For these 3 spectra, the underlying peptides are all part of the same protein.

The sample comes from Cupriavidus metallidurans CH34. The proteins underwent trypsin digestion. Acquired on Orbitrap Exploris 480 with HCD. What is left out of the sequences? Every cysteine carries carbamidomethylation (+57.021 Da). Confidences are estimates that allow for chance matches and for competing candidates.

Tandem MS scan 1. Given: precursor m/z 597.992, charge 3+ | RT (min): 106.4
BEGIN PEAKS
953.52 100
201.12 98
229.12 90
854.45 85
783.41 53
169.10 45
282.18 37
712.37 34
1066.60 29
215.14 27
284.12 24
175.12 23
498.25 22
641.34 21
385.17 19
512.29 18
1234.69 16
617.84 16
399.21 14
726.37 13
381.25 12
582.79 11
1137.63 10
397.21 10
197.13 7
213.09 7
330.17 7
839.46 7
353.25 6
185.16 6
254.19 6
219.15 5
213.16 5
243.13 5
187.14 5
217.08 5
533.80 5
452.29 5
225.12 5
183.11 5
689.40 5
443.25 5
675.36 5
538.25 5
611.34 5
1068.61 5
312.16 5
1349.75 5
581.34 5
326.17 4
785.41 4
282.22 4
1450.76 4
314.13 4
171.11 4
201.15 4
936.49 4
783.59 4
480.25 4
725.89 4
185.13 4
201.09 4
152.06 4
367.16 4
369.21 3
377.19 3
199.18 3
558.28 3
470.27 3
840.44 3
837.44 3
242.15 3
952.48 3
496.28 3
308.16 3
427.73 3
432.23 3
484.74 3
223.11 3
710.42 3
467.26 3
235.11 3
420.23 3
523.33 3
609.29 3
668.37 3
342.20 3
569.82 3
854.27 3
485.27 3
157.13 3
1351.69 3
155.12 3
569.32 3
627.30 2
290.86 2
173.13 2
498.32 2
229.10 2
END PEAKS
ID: VEITDPAIVAAAELSHR
Est. probability: 0.99
Annotated peaks: internal-AI-CO = 157.13 | internal-PA = 169.10 | internal-VA = 171.11 | y1 = 175.12 | internal-AI = 185.13 | internal-IV-CO = 185.16 | internal-IT-CO = 187.14 | internal-IT-H2O = 197.13 | internal-AE = 201.09 | a2 = 201.12 | internal-DP = 213.09 | internal-IV = 213.16 | internal-IT = 215.14 | internal-TD = 217.08 | internal-EI-H2O = 225.12 | b2 = 229.12 | internal-VAA = 242.15 | internal-EI = 243.13 | internal-PAI = 282.18 | internal-DPA = 284.12 | internal-ITD-H2O = 312.16 | internal-TDP = 314.13 | internal-ITD = 330.17 | b3 = 342.20 | internal-PAIV = 381.25 | internal-TDPA = 385.17 | internal-DPAI = 397.21 | y3 = 399.21 | y8^2+ = 427.73 | b4 = 443.25 | internal-PAIVA = 452.29 | y4 = 512.29 | internal-PAIVAA = 523.33 | y10^2+ = 533.80 | b5 = 558.28 | y11^2+ = 569.32 | y11^2+ 13C = 569.82 | y12^2+ = 617.84 | y5 = 641.34 | y13^2+ = 675.36 | y6 = 712.37 | y14^2+ = 725.89 | b7 = 726.37 | y7 = 783.41 | b8 = 839.46 | y8 = 854.45 | y9-NH3 = 936.49 | y9 = 953.52 | y10 = 1066.60 | y11 = 1137.63 | y12 = 1234.69 | y14 = 1450.76

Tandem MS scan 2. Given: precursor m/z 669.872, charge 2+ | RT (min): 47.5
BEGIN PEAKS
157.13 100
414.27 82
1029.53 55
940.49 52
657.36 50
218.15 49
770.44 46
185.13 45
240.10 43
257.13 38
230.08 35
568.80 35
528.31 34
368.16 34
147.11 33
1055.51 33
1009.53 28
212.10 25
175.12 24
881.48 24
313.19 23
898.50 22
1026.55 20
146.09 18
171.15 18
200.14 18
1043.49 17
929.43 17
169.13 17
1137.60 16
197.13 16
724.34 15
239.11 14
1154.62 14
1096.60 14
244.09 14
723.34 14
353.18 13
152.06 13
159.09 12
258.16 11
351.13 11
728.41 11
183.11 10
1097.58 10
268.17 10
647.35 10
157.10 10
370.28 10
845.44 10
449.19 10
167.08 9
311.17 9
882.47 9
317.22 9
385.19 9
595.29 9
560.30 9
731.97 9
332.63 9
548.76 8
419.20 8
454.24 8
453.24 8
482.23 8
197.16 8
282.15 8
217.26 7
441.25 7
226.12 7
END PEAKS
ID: AIQQQIENPVAK
Est. probability: 0.99
Annotated peaks: y1 = 147.11 | a2 = 157.13 | internal-PV-CO = 169.13 | b2 = 185.13 | internal-PV = 197.13 | y2-H2O = 200.14 | internal-NP = 212.10 | y2 = 218.15 | internal-EN = 244.09 | internal-QQ = 257.13 | internal-PVA = 268.17 | internal-NPV = 311.17 | b3 = 313.19 | y3 = 317.22 | internal-QQQ = 385.19 | y4 = 414.27 | b4 = 441.25 | y5 = 528.31 | y10-H2O^2+ = 568.80 | y6 = 657.36 | y7 = 770.44 | y8-NH3 = 881.48 | y8 = 898.50 | y9-NH3 = 1009.53 | y10-NH3 = 1137.60 | y10 = 1154.62

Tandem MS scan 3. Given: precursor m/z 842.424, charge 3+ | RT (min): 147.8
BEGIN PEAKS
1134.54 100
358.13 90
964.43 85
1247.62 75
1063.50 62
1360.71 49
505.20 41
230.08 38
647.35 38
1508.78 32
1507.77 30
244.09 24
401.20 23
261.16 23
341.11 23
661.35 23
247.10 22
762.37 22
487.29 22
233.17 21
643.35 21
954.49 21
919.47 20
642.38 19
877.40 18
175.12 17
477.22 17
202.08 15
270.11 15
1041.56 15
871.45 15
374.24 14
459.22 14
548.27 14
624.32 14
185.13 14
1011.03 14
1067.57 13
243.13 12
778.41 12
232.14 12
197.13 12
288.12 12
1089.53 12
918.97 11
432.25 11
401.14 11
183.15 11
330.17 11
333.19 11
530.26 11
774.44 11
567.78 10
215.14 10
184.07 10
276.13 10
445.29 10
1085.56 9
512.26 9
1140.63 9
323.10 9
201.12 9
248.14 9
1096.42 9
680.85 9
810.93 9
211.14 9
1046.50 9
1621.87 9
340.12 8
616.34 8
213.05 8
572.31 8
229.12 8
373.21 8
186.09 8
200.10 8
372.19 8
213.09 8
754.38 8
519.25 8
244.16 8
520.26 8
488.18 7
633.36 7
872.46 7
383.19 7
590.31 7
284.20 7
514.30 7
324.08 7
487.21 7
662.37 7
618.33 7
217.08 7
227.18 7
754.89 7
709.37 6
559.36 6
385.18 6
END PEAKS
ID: NDQFIASELFLLAVSDDKGETGR
Est. probability: 0.99
Annotated peaks: y1 = 175.12 | internal-IA = 185.13 | a2 = 202.08 | b2-NH3 = 213.05 | internal-EL-CO = 215.14 | internal-SE = 217.08 | internal-LL = 227.18 | b2 = 230.08 | y2 = 232.14 | internal-FI-CO = 233.17 | internal-EL = 243.13 | internal-DQ = 244.09 | internal-QF-CO = 248.14 | internal-FI = 261.16 | internal-ASE-H2O = 270.11 | internal-QF = 276.13 | internal-LAV = 284.20 | internal-ASE = 288.12 | internal-SEL = 330.17 | y3 = 333.19 | b3-H2O = 340.12 | b3-NH3 = 341.11 | b3 = 358.13 | internal-LFL = 374.24 | internal-IASE = 401.20 | b4-NH3 = 488.18 | b4 = 505.20 | y5 = 519.25 | y11^2+ = 567.78 | y12^2+ = 624.32 | y6 = 647.35 | y13^2+ = 680.85 | y7 = 762.37 | y15^2+ = 810.93 | y8 = 877.40 | y17^2+ = 918.97 | y17^2+ 13C = 919.47 | y18^2+ = 954.49 | y9 = 964.43 | y19^2+ = 1011.03 | y10 = 1063.50 | y11 = 1134.54 | y12 = 1247.62 | y13 = 1360.71 | y14 = 1507.77 | y14 13C = 1508.78

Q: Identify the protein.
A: Chaperone protein ClpB (clpB, Q1LLY8).

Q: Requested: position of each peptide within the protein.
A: NDQFIASELFLLAVSDDKGETGR (101-123), VEITDPAIVAAAELSHR (362-378), AIQQQIENPVAK (822-833).

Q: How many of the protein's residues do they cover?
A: The peptides include 52 of the 862 residues of the protein (6%).